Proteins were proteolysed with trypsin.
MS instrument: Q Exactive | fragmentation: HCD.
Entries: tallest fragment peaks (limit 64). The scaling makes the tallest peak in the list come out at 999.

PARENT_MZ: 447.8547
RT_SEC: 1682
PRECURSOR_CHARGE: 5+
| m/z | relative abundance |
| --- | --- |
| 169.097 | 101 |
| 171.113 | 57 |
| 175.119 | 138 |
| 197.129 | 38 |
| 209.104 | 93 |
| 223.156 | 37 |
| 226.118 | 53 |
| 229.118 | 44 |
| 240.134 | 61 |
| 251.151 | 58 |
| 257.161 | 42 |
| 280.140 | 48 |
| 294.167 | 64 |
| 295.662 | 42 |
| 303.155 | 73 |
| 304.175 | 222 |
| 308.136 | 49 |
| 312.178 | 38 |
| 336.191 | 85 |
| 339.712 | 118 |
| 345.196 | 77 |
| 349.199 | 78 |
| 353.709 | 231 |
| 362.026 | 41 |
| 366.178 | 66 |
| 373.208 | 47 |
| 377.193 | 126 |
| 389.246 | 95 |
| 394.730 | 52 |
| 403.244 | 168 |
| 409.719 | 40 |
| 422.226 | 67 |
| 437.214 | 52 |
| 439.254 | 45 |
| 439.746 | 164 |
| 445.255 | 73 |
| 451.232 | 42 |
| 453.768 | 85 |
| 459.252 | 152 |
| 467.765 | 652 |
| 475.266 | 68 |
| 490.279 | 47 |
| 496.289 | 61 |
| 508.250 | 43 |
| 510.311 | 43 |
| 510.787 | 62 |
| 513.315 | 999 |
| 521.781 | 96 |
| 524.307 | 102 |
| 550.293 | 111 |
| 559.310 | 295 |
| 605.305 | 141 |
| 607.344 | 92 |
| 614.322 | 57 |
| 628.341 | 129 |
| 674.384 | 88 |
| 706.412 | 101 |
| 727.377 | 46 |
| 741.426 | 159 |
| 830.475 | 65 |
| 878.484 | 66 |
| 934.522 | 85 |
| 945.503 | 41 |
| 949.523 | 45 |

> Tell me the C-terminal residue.
R (arginine).

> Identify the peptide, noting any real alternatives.
RHQK(cam)VVEIAPAAHLDPQLR
Chance of being right: 85%
Could also be: other, 15%

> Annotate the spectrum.
169.097 -> internal AP, 175.119 -> y(1)+, 209.104 -> internal AH, 223.156 -> internal HL-CO, 226.118 -> internal PQ, 229.118 -> internal VE, 240.134 -> internal APA, 251.151 -> internal HL, 257.161 -> y(4)++, 280.140 -> internal AAH, 294.167 -> b(2)+, 295.662 -> b(4)-NH3++, 304.175 -> b(4)++, 312.178 -> b(7)+++, 345.196 -> b(5)-NH3++, 353.709 -> b(5)++, 366.178 -> internal HLD, 373.208 -> y(10)+++, 377.193 -> internal PAAH, 394.730 -> b(6)-NH3++, 403.244 -> b(6)++, 422.226 -> b(3)+, 437.214 -> internal AHLD, 439.746 -> y(7)++, 459.252 -> b(7)-NH3++, 467.765 -> b(7)++, 475.266 -> y(8)++, 490.279 -> internal PAAHL, 496.289 -> y(4)-NH3+, 510.787 -> y(9)++, 513.315 -> y(4)+, 524.307 -> b(8)++, 559.310 -> y(10)++, 605.305 -> internal PAAHLD, 607.344 -> b(4)+, 628.341 -> y(5)+, 706.412 -> b(5)+, 741.426 -> y(6)+, 878.484 -> y(7)+, 934.522 -> b(7)+, 949.523 -> y(8)+

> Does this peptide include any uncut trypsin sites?
Missed cleavages: 1; C-terminal to R1.

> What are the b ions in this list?
b2, b3, b4, b5, b6, b7 and b8.

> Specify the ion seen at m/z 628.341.
The identity of the m/z 628.341 peak is y(5)+: the last 5 residues (DPQLR), charge 1+.